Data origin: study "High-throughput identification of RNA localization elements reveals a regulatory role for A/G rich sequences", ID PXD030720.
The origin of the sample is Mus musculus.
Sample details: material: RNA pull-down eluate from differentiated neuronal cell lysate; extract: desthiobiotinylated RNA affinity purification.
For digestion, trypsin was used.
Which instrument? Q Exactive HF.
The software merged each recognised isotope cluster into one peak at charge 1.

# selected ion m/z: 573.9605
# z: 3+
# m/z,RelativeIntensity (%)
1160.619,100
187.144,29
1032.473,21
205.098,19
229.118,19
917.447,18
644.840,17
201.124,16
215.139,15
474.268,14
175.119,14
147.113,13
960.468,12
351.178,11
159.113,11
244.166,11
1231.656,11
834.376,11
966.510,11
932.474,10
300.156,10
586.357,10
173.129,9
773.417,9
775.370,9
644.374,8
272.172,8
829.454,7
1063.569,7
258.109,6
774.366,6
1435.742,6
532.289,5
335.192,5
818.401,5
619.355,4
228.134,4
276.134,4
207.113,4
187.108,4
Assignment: NHVPEQELEAVAQQK
Chance of being right: 90%
Explained intensity: 13%
Bond coverage: 6 of 14
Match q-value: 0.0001
Protein: Constitutive coactivator of PPAR-gamma-like protein 2 (Fam120c, Q8C3F2)
Position in protein: 1075-1089
Measured neutral mass: 1718.860 Da
Stretches of unproven order: N1-V3, P4-E7, A10-V11, A12-Q14
Fragment ions: [(474.268, "y4"), (147.113, "y1"), (351.178, "b3"), (834.376, "b7"), (773.417, "y7"), (644.374, "y6")]